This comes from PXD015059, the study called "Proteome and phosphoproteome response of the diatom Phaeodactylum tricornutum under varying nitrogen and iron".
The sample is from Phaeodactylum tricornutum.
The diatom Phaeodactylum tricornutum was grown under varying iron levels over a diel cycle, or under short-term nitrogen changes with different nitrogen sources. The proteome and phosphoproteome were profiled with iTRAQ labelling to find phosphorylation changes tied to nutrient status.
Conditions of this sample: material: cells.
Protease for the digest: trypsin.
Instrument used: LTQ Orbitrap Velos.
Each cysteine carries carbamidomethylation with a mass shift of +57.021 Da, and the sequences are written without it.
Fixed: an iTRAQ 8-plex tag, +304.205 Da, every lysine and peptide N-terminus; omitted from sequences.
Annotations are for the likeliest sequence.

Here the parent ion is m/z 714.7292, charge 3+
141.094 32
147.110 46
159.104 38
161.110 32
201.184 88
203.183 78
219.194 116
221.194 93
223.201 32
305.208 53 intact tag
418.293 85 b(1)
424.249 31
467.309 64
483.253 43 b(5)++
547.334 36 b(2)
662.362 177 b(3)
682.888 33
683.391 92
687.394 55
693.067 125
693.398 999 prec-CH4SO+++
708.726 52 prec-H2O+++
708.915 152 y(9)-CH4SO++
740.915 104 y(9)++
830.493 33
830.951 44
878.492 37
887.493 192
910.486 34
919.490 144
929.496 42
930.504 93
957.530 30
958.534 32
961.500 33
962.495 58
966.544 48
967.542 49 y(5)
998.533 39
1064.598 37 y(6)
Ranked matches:
  LEDM(ox)RIPH(ox)SYLK, uncertain, 40%
Measured neutral mass: 2141.166 Da